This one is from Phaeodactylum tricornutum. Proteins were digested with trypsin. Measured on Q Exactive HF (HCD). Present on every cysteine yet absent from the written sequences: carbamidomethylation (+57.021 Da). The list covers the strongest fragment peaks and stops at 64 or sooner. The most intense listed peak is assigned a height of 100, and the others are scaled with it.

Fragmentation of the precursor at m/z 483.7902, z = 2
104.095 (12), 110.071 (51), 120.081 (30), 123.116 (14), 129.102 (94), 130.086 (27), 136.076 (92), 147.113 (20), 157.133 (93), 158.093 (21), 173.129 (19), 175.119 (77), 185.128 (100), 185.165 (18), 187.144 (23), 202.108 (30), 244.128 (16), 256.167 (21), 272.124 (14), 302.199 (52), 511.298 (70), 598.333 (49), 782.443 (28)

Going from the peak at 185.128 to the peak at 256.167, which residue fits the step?
Peak-to-peak difference 71.039; matches alanine (A), residue mass 71.037.

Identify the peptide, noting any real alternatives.
  ALALSPAAPR	99%

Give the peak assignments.
- 157.133: a2
- 158.093: y1-NH3
- 175.119: y1
- 185.128: b2
- 256.167: b3
- 511.298: y5
- 598.333: y6
- 782.443: y8

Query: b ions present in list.
b2 and b3.